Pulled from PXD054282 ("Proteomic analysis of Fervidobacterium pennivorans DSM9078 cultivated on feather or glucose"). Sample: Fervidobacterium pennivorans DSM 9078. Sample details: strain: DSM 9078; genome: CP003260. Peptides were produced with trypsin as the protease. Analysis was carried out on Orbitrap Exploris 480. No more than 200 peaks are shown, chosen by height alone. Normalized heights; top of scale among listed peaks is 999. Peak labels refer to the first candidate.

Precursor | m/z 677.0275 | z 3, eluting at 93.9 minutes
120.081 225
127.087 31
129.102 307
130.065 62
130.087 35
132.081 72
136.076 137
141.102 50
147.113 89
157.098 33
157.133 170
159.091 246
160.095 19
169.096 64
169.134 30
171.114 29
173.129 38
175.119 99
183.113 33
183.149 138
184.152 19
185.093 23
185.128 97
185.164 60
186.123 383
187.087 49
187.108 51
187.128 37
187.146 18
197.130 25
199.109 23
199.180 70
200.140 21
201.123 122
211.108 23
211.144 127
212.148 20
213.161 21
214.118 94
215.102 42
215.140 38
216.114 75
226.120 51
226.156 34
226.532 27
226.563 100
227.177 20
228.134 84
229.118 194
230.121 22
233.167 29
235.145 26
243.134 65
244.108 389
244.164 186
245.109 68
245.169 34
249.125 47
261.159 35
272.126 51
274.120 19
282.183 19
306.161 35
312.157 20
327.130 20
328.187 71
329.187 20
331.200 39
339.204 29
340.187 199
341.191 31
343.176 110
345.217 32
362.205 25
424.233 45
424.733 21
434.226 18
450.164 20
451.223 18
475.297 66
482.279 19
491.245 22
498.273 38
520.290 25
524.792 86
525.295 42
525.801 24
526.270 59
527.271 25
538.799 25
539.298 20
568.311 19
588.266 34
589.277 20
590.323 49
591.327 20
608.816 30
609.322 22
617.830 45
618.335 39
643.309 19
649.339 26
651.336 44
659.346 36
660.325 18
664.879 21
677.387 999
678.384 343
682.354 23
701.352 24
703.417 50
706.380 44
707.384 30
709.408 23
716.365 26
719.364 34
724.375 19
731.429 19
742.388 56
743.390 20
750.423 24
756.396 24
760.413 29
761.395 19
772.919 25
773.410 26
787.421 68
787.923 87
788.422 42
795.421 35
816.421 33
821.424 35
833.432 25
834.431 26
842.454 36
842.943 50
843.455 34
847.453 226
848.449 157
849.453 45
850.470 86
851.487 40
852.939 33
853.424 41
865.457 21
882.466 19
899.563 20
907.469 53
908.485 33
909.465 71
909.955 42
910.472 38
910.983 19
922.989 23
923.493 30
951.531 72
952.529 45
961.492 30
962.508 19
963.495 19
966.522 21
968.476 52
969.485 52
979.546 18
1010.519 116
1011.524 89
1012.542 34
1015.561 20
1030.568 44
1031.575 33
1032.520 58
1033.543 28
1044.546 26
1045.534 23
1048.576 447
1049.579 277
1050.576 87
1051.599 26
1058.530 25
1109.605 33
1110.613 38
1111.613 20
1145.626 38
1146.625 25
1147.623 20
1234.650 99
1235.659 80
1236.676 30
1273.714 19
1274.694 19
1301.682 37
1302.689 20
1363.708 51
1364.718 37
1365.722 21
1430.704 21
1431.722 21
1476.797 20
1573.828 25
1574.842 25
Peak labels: 129.102 -> y1-H2O; 130.087 -> y1-NH3; 147.113 -> y1; 157.133 -> a2; 185.128 -> b2; 261.159 -> y2; 362.205 -> y3; 434.226 -> b8-NH3 2+; 491.245 -> y4; 643.309 -> b6; 701.352 -> y6-H2O; 719.364 -> y6; 756.396 -> b7; 922.989 -> y16 2+; 923.493 -> y16 2+ iso1; 961.492 -> y8; 979.546 -> y17 2+; 1032.520 -> y9; 1145.626 -> y10; 1146.625 -> y10 iso1; 1147.623 -> y10 iso2; 1273.714 -> y11
Call: ALEEEALKIAIEDIETNK - 0.90
Mods: none; Elemental formula: C88H149N21O33; Monoisotopic mass: 2028.0627 Da; Precursor error: -1.0 ppm; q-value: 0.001; From protein: Methylthioribose-1-phosphate isomerase (mtnA, H9U9M0); Residues: 129-146; Protein's organism: Fervidobacterium pennivorans; Residues the ladder does not order: E3-A6, I11-E12, D13-I14